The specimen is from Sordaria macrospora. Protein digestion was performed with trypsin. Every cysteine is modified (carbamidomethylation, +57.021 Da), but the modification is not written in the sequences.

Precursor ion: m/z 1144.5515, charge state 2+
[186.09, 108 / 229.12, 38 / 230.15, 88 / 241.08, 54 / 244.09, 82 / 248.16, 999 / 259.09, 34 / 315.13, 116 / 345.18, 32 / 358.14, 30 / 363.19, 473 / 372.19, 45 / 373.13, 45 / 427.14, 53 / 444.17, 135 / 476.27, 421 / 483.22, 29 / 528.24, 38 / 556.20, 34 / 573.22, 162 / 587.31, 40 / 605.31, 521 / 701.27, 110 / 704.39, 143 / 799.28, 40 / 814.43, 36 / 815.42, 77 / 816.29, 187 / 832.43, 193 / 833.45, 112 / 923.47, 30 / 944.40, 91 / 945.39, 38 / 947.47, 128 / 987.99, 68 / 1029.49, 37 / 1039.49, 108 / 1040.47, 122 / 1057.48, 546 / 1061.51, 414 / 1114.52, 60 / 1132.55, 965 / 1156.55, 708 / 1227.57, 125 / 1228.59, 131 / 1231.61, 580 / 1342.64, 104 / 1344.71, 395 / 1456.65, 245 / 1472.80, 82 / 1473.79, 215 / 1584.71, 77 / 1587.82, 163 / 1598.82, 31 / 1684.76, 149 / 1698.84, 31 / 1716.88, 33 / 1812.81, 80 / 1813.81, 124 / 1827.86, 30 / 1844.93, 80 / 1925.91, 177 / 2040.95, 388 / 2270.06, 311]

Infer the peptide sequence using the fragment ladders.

The precursor appears at m/z 1144.5515 with charge 2+; its neutral mass is 2287.088 Da.

y series read C-terminus first; origin at water plus a proton (19.018):
y2 248.16: +229.14 = a gap, perhaps K + T
y3 363.19: +115.03 = D
y4 476.27: +113.08 = L/I
y5 605.31: +129.04 = E
y6 704.39: +99.08 = V
y7 832.43: +128.04 = Q
y8 947.47: +115.04 = D
y9 1061.51: +114.04 = N
y10 1132.55: +71.04 = A
y11 1231.61: +99.06 = V
y12 1344.71: +113.10 = L/I
y13 1472.80: +128.09 = K
y14 1587.82: +115.02 = D
y16 1844.93: +257.11 = a gap, perhaps A + W, or E + Q
The whole peptide (MH+) lies 443.17 above the last y ion, matching an unassigned stretch

b ladder from the N-terminus, baseline proton = 1.007:
b2 186.09: +185.08 = a gap, perhaps A + N, or G + Q
b3 315.13: +129.04 = E
b4 444.17: +129.04 = E
b5 573.22: +129.05 = E
b6 701.27: +128.05 = Q
b7 816.29: +115.02 = D
b8 944.40: +128.11 = K
b9 1057.48: +113.08 = L/I
b10 1156.55: +99.07 = V
b11 1227.57: +71.02 = A
b13 1456.65: +229.08 = a gap, perhaps D + N
b14 1584.71: +128.06 = Q
b16 1812.81: +228.10 = a gap, perhaps D + L/I, or E + V, or M + P, or N + N
b17 1925.91: +113.10 = L/I
b18 2040.95: +115.04 = D
Gap between the last b ion and the whole peptide (MH+, less water): 229.14 = a gap, perhaps K + T

That gives [185.08 Da]EEEQDKLVANDQVELD[229.14 Da]; these steps do not settle the rest. L = Leu or Ile.

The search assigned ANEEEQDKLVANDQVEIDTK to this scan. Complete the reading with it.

- AN: calculated 185.080, observed 185.08
- TK: calculated 229.143, observed 229.14
Whole peptide: calculated 2287.082 Da, measured 2287.088.

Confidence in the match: 99%
Assignments:
ion	m/z
b2+	186.09
VE internal	229.12
y2-H2O+	230.15
EE-H2O internal	241.08
NE internal	244.09
y2+	248.16
EE internal	259.09
b3+	315.13
y3-H2O+	345.18
NDQ internal	358.14
y3+	363.19
QDK internal	372.19
NEE internal	373.13
b4-NH3+	427.14
b4+	444.17
y4+	476.27
b5-NH3+	556.20
b5+	573.22
y5-H2O+	587.31
y5+	605.31
b6+	701.27
y6+	704.39
b7-NH3+	799.28
y7-H2O+	814.43
y7-NH3+	815.42
b7+	816.29
y7+	832.43
b8+	944.40
y8+	947.47
a9+	1029.49
b9-H2O+	1039.49
b9-NH3+	1040.47
b9+	1057.48
y9+	1061.51
y10-H2O+	1114.52
y10+	1132.55
b10+	1156.55
b11+	1227.57
y11+	1231.61
y12+	1344.71
b13+	1456.65
y13+	1472.80
b14+	1584.71
y14+	1587.82
y15-NH3+	1698.84
b16+	1812.81
b16+ isotope	1813.81
y16+	1844.93
b17+	1925.91
b18+	2040.95